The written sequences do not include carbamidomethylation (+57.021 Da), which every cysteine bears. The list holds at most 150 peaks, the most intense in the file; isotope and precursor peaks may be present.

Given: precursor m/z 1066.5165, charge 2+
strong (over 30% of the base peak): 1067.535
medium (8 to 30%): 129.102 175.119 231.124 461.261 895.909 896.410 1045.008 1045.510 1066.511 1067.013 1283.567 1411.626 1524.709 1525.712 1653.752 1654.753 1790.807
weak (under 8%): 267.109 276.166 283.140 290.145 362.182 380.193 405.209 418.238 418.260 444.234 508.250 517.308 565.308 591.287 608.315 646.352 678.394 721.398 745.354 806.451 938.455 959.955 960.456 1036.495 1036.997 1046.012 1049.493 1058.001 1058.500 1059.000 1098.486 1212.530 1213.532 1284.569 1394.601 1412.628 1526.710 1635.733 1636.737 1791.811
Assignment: [Carbamyl]-GIKHELQANCYEEVKDR - near certain
Mods: carbamylation on the N-terminus
Calculated monoisotopic mass: 2131.0117 Da
Mass error: +3.2 ppm
Protein match: Cofilin-1 (CFL1, P23528)
Species: Homo sapiens
Observed mass: 2131.018 Da
Labelled peaks: y13 1653.752, y12 1524.709, y11 1411.626, y14(2+) 895.909, y1 175.119, parent(2+) 1066.511, y10 1283.567, y13 13C 1654.753, b4-H2O 461.261, y12 13C 1525.712, y14(2+) 13C 896.410, parent(2+) 13C 1067.013, y14 1790.807, y9 1212.530, parent-NH3(2+) 13C 1058.500, y14 13C 1791.811, y11 13C 1412.628, parent-NH3(2+) 1058.001, int. HE 267.109, b5 608.315, y15(2+) 959.955, y10 13C 1284.569, y11-NH3 1394.601, y15(2+) 13C 960.456, y5 646.352, y4 517.308, y9 13C 1213.532, y8 1098.486, b5-NH3 591.287, y7 938.455, b6 721.398, y13-NH3 1636.737, int. HEL 380.193, parent-NH3(2+) 13C2 1059.000, y12 13C2 1526.710, y3 418.238, y2 290.145, int. HELQ 508.250, y13-H2O 1635.733, int. HEL-H2O 362.182

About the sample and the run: The analysed material came from Homo sapiens. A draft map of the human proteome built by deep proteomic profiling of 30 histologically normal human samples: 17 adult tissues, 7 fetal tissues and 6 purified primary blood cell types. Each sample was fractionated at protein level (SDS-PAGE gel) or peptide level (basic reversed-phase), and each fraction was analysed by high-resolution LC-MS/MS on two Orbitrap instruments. Sample conditions: clinical group: histologically normal; time: adult; material: natural killer cells; extract: basic reversed-phase peptide fractionation; method: basic reversed-phase fractionation, LTQ Orbitrap Elite; fraction: 17. The fragments were produced by HCD.